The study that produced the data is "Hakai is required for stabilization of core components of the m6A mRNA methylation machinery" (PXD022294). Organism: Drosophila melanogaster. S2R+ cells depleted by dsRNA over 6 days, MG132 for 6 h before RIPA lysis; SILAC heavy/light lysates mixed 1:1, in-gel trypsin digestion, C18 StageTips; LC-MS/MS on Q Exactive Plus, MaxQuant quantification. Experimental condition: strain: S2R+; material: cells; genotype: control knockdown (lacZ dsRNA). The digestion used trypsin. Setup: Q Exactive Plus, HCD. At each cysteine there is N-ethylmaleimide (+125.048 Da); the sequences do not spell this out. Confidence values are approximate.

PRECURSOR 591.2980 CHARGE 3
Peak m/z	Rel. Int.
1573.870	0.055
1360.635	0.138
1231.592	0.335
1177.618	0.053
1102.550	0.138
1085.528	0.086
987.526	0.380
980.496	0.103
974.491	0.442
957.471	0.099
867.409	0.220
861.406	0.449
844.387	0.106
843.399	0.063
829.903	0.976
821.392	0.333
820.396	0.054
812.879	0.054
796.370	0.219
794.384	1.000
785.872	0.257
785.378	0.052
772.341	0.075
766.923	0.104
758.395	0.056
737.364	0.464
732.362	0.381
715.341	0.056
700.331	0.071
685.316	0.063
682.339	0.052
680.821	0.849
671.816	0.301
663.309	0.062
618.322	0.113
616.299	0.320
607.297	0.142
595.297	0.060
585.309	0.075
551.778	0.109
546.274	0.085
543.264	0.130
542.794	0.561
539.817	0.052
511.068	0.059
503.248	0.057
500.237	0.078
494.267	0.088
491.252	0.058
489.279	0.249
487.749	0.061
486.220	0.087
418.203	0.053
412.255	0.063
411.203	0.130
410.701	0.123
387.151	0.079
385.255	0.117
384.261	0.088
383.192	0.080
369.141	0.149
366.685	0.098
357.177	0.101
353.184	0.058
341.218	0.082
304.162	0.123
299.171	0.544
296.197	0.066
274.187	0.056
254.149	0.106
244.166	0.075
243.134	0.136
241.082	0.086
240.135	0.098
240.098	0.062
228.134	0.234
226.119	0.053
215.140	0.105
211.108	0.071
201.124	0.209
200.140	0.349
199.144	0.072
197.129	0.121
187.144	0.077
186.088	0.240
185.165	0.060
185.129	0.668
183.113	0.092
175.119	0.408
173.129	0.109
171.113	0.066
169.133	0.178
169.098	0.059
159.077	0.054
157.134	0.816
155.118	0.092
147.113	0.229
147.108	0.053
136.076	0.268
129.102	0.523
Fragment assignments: 175.119 -> y1, 304.162 -> y2, 489.279 -> y4, 618.322 -> y5, 732.362 -> y6, 366.685 -> y6²⁺, 861.406 -> y7, 974.491 -> y8, 487.749 -> y8²⁺, 1102.550 -> y9, 551.778 -> y9²⁺, 1231.592 -> y10, 616.299 -> y10²⁺, 1360.635 -> y11, 680.821 -> y11²⁺, 737.364 -> y12²⁺, 794.384 -> y13²⁺, 829.903 -> y14²⁺, 185.129 -> b2, 299.171 -> b3, 412.255 -> b4, 715.341 -> y6-NH3, 843.399 -> y7-H2O, 844.387 -> y7-NH3, 957.471 -> y8-NH3, 1085.528 -> y9-NH3, 543.264 -> y9-NH3²⁺, 607.297 -> y10-H2O²⁺, 671.816 -> y11-H2O²⁺, 785.378 -> y13-H2O²⁺, 785.872 -> y13-NH3²⁺, 821.392 -> y14-NH3²⁺, 157.134 -> a2, 384.261 -> a4, 186.088 -> int. AN, 200.140 -> int. NL-CO, 215.140 -> int. LE-CO, 228.134 -> int. NL, 243.134 -> int. LE, 357.177 -> int. NLE, 369.141 -> int. EEQ-H2O, 387.151 -> int. EEQ, 486.220 -> int. NLEE, 500.237 -> int. LEEQ
Suggested sequence: IANLEEQLENEGKER, 99%
PTMs: none; Molecular formula: C73H122N22O29; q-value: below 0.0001; Source protein: Myosin heavy chain, non-muscle (zip, Q99323); Residues: 1907-1921; Taxon: Drosophila melanogaster